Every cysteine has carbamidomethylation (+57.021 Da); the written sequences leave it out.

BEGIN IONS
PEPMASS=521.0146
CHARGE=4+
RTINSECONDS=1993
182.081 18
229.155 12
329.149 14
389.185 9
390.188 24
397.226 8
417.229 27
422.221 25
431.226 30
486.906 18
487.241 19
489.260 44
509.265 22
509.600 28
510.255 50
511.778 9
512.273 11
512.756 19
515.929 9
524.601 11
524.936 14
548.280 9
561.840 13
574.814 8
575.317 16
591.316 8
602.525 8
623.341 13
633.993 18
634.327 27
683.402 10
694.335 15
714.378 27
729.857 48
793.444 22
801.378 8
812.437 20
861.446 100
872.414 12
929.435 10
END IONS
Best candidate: VDVKKGAADEATSDALAKEY
Probability correct: 90%
Mods: none | Formula: C89H145N23O34 | Intensity explained: 32% | Backbone bonds with an ion: 5 of 19 | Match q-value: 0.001 | Source protein: Uncharacterized protein (CHLRE_13g581600v5, A8HTX7) | Measured neutral mass: 2080.029 Da
Explained peaks: y1 = 182.081; b15^3+ = 486.906; b15^3+ isotope = 487.241; y4 = 510.255; b16^3+ = 524.601; b16^3+ isotope = 524.936; b17^3+ = 548.280; y5 = 623.341; b19^3+ = 633.993; b19^3+ isotope = 634.327; b14^2+ = 694.335; b15^2+ = 729.857

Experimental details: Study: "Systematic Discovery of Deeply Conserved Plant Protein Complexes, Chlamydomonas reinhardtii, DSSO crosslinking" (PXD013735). Species: Chlamydomonas reinhardtii. Sample details: run type: fraction series; strain: UTEX 90; material: whole-cell native extract; treatment: DSSO crosslinking (0.5 mM, 1 hour); extract: size exclusion chromatography fraction of native extract; fraction: SEC fraction 6. Peptides were produced with chymotrypsin as the protease. The spectra come from Orbitrap Fusion Lumos, and fragmentation was by CID.